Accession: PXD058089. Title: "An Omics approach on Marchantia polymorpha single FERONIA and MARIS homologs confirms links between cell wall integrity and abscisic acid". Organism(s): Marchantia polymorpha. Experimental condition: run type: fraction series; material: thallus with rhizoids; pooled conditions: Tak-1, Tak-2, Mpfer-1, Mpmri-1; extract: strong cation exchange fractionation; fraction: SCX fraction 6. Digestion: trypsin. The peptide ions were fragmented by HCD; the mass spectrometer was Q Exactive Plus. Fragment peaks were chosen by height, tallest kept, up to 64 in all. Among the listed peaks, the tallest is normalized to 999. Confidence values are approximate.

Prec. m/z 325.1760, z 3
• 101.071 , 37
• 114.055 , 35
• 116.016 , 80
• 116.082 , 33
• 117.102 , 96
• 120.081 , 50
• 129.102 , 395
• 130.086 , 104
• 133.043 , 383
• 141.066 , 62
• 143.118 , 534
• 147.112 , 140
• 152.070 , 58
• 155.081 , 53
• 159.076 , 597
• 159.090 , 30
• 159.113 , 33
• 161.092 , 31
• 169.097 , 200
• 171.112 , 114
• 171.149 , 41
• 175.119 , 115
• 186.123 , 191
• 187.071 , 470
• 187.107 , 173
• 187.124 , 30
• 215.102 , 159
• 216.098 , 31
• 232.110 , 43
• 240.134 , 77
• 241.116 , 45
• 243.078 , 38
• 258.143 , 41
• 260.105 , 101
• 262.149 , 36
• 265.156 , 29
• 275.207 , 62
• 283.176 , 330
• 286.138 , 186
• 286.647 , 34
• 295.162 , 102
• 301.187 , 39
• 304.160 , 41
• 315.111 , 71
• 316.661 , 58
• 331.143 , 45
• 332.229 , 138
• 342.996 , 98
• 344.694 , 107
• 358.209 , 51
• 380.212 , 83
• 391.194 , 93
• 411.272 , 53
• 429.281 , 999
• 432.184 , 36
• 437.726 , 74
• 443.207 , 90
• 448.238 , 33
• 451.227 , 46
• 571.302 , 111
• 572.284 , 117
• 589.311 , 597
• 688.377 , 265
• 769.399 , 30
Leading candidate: VDAVC[Carbamidomethyl]PGKK
Probability correct: 99%
Elemental formula: C41H72N12O13S | Monoisotopic mass: 972.5063 Da | Mass error: -0.1 ppm | Share of listed intensity explained: 55% | Backbone bonds with an ion: 8 of 8 | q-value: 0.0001 | Protein: DJ-1/PfpI domain-containing protein (AXG93_115s1600, A0A176W651) | Species: Marchantia polymorpha | Order not shown by the fragments: none
Marked peaks: 429.281: y4, 589.311: y5, 129.102: y1-H2O, 133.043: immonium C(cam), 283.176: int(PGK), 688.377: y6, 286.138: b3, 187.107: a2, 215.102: b2, 147.112: y1, 332.229: y3, 572.284: y5-NH3, 344.694: y6(2+), 130.086: y1-NH3, 295.162: y5(2+), 443.207: int(C[Carbamidomethyl]PGK), 380.212: y7(2+), 437.726: y8(2+), 315.111: int(C[Carbamidomethyl]PG), 275.207: y2, 411.272: y4-H2O, 331.143: int(AVC[Carbamidomethyl]), 258.143: a3, 286.647: y5-NH3(2+)